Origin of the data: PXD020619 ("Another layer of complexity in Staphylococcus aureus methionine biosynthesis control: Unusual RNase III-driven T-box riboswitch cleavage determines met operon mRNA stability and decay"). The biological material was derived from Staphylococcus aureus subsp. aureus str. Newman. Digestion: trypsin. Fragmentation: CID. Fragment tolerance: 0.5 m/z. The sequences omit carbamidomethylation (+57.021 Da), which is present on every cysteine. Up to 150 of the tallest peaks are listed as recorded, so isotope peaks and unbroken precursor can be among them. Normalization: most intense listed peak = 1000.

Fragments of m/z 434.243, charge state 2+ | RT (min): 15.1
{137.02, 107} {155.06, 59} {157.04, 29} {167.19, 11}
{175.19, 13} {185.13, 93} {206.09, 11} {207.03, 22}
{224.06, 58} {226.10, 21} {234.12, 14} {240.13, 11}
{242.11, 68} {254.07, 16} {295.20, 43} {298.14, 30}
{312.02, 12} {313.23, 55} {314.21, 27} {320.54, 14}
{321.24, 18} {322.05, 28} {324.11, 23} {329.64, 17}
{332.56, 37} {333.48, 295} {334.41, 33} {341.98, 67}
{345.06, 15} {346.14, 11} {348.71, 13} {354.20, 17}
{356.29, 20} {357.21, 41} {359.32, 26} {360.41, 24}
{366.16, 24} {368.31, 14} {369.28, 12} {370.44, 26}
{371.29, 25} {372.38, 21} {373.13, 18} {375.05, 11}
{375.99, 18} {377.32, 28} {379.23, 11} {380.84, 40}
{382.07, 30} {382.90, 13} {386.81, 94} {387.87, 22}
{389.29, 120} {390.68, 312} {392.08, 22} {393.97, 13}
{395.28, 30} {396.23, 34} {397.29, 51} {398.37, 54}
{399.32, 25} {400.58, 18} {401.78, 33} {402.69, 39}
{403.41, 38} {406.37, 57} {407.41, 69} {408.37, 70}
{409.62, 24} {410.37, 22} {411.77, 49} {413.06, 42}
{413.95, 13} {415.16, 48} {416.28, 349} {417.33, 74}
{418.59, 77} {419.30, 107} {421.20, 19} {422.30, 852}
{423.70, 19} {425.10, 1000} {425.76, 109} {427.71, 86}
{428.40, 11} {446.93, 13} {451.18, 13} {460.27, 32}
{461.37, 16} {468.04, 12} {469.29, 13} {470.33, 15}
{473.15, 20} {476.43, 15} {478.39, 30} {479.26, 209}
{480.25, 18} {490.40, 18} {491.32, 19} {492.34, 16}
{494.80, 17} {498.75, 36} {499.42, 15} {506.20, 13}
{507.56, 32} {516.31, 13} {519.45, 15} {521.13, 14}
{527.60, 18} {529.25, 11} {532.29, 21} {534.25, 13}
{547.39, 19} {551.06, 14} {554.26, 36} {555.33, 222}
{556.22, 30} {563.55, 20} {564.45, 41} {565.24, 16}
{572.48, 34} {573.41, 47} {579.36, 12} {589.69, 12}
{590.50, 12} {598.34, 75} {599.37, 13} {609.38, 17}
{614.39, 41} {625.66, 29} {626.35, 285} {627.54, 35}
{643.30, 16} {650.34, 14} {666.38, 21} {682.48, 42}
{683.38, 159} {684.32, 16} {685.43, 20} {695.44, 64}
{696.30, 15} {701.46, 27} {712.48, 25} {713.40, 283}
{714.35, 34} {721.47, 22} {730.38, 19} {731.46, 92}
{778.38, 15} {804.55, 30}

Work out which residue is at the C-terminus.
K, that is, lysine.

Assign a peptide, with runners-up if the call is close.
1) R[+10.0083]SPQFSK[+8.0142] (98%)

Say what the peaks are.
y1	155.06
y2	242.11
y3	389.29
precursor-H2O(2+)	425.10
b4	479.26
b4 13C	480.25
y5	614.39
b5	626.35
b5 13C	627.54
y6-H2O	683.38
b6-H2O	695.44
y6	701.46
b6	713.40
b6 13C	714.35